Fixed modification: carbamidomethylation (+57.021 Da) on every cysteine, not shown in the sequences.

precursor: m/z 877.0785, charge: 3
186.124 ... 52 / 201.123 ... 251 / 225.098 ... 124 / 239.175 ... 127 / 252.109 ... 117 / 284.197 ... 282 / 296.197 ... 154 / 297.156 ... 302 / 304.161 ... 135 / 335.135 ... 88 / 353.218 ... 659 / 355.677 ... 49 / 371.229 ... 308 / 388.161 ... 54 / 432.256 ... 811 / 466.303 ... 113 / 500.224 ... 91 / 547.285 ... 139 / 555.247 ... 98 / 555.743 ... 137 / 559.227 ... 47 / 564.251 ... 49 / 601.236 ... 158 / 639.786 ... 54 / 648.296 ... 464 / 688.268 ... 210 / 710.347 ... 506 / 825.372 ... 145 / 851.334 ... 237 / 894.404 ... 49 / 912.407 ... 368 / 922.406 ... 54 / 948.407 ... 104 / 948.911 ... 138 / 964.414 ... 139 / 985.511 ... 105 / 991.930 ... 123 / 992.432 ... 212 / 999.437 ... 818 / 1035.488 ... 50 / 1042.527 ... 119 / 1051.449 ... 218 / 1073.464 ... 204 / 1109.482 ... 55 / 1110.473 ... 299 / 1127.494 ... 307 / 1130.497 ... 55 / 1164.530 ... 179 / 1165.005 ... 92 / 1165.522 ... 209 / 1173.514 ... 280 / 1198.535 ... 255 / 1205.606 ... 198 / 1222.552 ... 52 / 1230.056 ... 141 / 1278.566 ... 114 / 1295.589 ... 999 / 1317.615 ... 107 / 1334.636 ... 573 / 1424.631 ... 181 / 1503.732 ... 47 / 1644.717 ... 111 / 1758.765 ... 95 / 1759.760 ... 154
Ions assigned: y2+ = 304.161; y3+ = 432.256; y4+ = 547.285; y5+ = 710.347; y5++ = 355.677; y6+ = 825.372; y7+ = 912.407; y8+ = 999.437; y8++ = 500.224; y9+ = 1127.494; y9++ = 564.251; y10+ = 1198.535; y11+ = 1295.589; y11++ = 648.296; y12+ = 1424.631; y14+ = 1644.717; y15+ = 1758.765; y16++ = 948.407; y17++ = 991.930; y18++ = 1073.464; y20++ = 1173.514; y21++ = 1230.056; b3+ = 284.197; b4+ = 371.229; b9+ = 985.511; b10+ = 1042.527; b11+ = 1205.606; b12+ = 1334.636; y7-H2O+ = 894.404; y9-H2O+ = 1109.482; y9-NH3+ = 1110.473; y9-H2O++ = 555.247; y9-NH3++ = 555.743; y11-NH3+ = 1278.566; y11-NH3++ = 639.786; y20-NH3++ = 1165.005; b4-H2O+ = 353.218; b5-H2O+ = 466.303; b12-NH3+ = 1317.615; internal IS = 201.123; internal SH = 225.098; internal HN = 252.109; internal PAQ = 297.156; internal NGY = 335.135; internal YSH = 388.161; y16++ M+1 = 948.911; y17++ M+1 = 992.432; y15+ M+1 = 1759.760
Best candidate: AVISIYSHNGYEPAQSSDYDKER - 99%
Molecular formula: C114H169N31O41; Calculated mass: 2628.2092 Da; Intensity explained: 85%; Bonds covered: 20 of 22; Neutral mass: 2628.214 Da; Residues whose order the peaks leave open: A1-V2, E22-R23

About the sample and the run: Sample organism: Roseburia intestinalis L1-82. Recorded for this sample: strain: L1-82; genome: PRJNA30005; medium: YCFA with 0.5% acetylated galactoglucomannan; time: mid-exponential phase. Proteins were subjected to digestion with trypsin. Measured on Q Exactive (HCD).